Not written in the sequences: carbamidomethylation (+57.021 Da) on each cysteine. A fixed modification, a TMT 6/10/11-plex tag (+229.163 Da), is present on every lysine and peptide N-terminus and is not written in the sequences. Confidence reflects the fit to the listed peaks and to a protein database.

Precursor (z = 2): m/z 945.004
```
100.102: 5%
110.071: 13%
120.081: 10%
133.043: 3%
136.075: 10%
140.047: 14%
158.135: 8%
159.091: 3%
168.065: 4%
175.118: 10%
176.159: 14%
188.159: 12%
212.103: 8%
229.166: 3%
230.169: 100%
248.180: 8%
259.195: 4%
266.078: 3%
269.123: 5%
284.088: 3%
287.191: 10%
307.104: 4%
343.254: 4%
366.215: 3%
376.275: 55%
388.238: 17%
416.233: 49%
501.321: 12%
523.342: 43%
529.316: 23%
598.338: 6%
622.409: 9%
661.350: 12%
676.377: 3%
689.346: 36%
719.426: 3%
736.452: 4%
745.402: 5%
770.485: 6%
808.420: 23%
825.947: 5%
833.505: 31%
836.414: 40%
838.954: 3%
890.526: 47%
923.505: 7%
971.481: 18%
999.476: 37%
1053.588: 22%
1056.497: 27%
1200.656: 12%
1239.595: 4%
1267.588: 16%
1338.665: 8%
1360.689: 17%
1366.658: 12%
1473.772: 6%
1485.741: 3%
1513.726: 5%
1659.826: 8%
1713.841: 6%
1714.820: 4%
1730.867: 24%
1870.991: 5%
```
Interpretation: GEICFYGPNVFK
Confidence in the match: very high
Alternatives: none close
Monoisotopic mass: 1887.9959 Da
Intensity explained: 79%
Bond coverage: 11 of 11
From protein: Long-chain-fatty-acid--CoA ligase (NEMVEDRAFT_v1g239941, A7RQC0)
Residues: 463-474
Residues the ladder does not order: none
Interpreted peaks: 120.081 [imm F], 133.043 [imm C(cam)], 136.075 [imm Y], 212.103 [int PN], 230.169 [whole tag], 259.195 [a1], 269.123 [int GPN], 287.191 [b1], 376.275 [y1], 388.238 [a2], 416.233 [b2], 501.321 [a3], 523.342 [y2], 529.316 [b3], 622.409 [y3], 661.350 [a4], 689.346 [b4], 719.426 [y4-NH3], 736.452 [y4], 808.420 [a5], 833.505 [y5], 836.414 [b5], 890.526 [y6], 971.481 [a6], 999.476 [b6], 1053.588 [y7], 1056.497 [b7], 1200.656 [y8], 1239.595 [a9], 1267.588 [b9], 1338.665 [a10], 1360.689 [y9], 1366.658 [b10], 1473.772 [y10], 1485.741 [a11], 1513.726 [b11]

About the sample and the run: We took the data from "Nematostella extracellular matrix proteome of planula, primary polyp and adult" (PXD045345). The sample was taken from Nematostella vectensis. Sample details: material: decellularized mesoglea (extracellular matrix). Proteins were proteolysed with trypsin. Instrument of acquisition: Q Exactive.